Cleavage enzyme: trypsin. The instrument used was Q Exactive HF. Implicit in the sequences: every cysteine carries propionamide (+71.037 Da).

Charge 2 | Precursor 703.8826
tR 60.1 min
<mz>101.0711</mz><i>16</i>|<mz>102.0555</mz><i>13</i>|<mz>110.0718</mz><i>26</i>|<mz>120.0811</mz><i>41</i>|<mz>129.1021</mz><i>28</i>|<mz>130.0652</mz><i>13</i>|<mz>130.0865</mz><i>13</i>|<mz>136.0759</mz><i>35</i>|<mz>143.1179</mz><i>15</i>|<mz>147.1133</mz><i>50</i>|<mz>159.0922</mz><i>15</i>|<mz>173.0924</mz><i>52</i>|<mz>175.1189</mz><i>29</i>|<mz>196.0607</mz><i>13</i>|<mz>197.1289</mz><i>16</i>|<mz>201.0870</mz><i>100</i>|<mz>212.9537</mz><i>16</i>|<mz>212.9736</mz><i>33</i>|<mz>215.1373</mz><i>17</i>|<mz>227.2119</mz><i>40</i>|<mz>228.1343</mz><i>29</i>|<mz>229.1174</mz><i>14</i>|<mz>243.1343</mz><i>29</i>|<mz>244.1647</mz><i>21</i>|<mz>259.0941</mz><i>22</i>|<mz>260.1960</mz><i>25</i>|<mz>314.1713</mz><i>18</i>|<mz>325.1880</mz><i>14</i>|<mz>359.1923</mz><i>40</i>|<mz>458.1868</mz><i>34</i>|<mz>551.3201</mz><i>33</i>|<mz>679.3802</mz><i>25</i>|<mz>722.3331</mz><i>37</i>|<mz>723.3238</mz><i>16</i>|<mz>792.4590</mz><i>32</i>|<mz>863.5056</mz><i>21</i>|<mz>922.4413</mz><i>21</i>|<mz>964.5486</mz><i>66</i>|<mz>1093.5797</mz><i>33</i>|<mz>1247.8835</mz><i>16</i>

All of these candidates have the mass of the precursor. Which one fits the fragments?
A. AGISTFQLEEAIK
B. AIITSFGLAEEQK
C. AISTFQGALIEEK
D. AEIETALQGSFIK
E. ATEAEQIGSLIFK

Best fit: D
The counts of b and y ions that match are 2 for A, 2 for B, 1 for C, 10 for D and 2 for E.

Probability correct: 99%
Annotation:
201.0870: b2
964.5486: y9
173.0924: a2
147.1133: y1
120.0811: Imm-F
1093.5797: y10
551.3201: y5
792.4590: y7
243.1343: internal EI
129.1021: y1-18
260.1960: y2
679.3802: y6
863.5056: y8
314.1713: b3
215.1373: internal EI-28
101.0711: Imm-Q
102.0555: Imm-E
130.0865: y1-17